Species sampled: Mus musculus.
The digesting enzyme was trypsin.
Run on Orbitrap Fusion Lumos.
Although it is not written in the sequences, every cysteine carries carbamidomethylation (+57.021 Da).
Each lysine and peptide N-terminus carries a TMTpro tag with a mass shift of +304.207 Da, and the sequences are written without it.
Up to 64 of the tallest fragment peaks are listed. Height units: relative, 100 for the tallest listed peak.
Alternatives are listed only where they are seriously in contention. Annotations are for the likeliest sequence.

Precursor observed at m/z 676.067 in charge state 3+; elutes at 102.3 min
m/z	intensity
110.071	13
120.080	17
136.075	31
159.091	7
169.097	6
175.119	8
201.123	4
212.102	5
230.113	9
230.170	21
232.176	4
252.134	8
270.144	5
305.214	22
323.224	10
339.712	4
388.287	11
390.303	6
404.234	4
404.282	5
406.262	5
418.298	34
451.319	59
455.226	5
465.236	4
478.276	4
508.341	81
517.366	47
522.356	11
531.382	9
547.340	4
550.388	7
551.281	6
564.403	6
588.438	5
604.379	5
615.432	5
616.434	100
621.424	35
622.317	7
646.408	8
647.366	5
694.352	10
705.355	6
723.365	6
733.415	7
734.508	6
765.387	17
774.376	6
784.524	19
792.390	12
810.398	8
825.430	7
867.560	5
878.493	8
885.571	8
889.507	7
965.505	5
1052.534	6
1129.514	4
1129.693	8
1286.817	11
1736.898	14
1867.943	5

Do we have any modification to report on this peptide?
Yes - oxidation on M3.

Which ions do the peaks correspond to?
451.319 -> y1; 621.424 -> y3; 418.298 -> b1; 305.214 -> intact tag; 522.356 -> y2; 531.382 -> b2; 878.493 -> b5; 390.303 -> a1

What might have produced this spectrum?
IIM(+15.99)EAIQQASVAK (very strong)

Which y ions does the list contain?
y1, y2 and y3.

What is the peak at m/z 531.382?
m/z 531.382 represents b2, namely the first 2 residues (II), charge 1+.